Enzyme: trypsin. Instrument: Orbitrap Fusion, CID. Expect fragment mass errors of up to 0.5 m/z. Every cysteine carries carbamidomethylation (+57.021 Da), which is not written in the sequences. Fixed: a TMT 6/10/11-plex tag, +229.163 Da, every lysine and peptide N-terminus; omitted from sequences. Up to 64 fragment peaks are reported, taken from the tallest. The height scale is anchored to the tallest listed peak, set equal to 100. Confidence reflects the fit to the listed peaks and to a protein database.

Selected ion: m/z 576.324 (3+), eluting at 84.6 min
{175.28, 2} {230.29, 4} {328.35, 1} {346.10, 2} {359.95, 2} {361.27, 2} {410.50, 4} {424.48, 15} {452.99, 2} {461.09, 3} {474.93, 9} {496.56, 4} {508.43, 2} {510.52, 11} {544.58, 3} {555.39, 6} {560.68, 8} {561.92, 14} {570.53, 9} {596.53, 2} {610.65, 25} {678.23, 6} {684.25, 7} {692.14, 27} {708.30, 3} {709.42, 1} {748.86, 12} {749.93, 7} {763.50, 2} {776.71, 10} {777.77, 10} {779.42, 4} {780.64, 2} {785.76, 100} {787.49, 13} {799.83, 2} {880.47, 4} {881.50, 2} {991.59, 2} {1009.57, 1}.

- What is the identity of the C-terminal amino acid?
  Arginine, R.

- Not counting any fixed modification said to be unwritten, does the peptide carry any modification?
  No modifications to list.

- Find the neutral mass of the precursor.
  A neutral mass of 1725.950 Da follows from (m/z − 1.00728) × 3.

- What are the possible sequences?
  MKETAEAYLGR
Reliability: near certain
Next best: none found

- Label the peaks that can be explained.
  708.30: y6; 779.42: y7 +A; 880.47: y8 +T; 1009.57: y9 +E; 684.25: y10 2+ +K; 361.27: b1 +M; 359.95: b2 2+ +K; 424.48: b3 2+ +E; 474.93: b4 2+ +T; 510.52: b5 2+ +A; 610.65: b7 2+ +EA; 692.14: b8 2+ +Y; 748.86: b9 2+ +L; 776.71: b10 2+ +G; 570.53: p-H2O 3+; 709.42: y6 M+1; 881.50: y8 M+1

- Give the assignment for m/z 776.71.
  The peak at m/z 776.71 is the ion b10 2+, which here means the first 10 residues (MKETAEAYLG), charge 2+.

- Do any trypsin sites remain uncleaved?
  No cut occurred after K2, so the count is 1.

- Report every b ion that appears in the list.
  b1, b2, b3, b4, b5, b7, b8, b9 and b10.